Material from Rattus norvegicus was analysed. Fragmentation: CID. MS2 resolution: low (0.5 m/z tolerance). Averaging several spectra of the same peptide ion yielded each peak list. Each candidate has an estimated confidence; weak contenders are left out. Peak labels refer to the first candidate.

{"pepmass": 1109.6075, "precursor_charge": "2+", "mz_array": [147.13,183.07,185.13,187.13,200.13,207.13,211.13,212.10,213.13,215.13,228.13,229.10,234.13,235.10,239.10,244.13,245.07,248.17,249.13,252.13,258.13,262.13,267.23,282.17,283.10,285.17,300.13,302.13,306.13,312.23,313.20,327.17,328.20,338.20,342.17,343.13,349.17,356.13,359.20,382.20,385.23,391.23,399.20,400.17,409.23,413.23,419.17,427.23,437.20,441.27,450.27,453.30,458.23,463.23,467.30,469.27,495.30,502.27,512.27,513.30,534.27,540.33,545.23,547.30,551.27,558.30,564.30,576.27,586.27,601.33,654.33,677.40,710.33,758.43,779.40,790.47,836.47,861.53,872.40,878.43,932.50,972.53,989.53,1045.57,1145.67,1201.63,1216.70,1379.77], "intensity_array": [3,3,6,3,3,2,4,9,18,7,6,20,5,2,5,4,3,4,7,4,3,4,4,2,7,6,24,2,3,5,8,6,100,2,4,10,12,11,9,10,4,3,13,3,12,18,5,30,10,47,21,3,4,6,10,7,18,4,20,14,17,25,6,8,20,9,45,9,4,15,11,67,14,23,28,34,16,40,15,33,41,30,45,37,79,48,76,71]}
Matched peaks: y1 = 147.13; b2-H2O = 211.13; b2-NH3 = 212.10; b2 = 229.10; y2 = 248.17; a3 = 300.13; b3 = 328.20; y3 = 349.17; a4 = 413.23; b4 = 441.27; y4 = 450.27; a5 = 512.27; b5 = 540.33; y5-NH3 = 547.30; y5 = 564.30; b6 = 654.33; y6 = 677.40; y7 = 790.47; y8 = 861.53; y9-NH3 = 972.53; y9 = 989.53; y11 = 1145.67; y12 = 1216.70; y13 = 1379.77
Call: LDVLVNNAYAGVQAILNTTTK - confident
Backbone bonds with an ion: 17 of 20
Order not fixed by the main ion series: L1-D2, N7-A8, G11-V12